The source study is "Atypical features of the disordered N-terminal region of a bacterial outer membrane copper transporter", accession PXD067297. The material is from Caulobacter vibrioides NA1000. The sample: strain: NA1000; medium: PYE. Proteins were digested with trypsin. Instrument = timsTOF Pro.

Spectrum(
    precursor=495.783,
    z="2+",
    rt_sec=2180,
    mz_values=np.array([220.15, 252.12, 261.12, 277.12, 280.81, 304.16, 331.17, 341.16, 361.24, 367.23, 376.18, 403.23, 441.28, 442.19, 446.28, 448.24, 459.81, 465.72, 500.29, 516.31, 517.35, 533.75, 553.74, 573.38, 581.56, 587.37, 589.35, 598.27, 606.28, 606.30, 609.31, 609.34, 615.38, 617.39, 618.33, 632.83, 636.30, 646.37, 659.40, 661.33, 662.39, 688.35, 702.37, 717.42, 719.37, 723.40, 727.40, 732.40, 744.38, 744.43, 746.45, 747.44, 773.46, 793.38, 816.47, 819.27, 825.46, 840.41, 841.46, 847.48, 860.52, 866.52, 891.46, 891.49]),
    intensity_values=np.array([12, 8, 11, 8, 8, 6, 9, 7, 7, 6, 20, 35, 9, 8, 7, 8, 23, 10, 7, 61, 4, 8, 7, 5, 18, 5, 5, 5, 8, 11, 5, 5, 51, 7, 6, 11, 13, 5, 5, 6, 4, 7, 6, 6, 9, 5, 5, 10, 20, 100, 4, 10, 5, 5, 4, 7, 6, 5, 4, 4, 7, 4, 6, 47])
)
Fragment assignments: y2+ +ER 304.16 | y3+ +V 403.23 | y4+ +L 516.31 | y5+ +V 615.38 | y6+ +E 744.43 | y7+ +F 891.49 | b3+ +VFE 376.18 | y6-NH3+ 727.40
Proposed peptide: VFEVLVER
Reliability: 99%
Modifications: none
Theoretical neutral mass: 989.5546 Da
Share of listed intensity explained: 43%
Protein match: PII-like signaling protein (CCNA_02810, A0A0H3CD59)
Residues: 24-31
Taxon: Caulobacter vibrioides
Order not shown by the fragments: E7-R8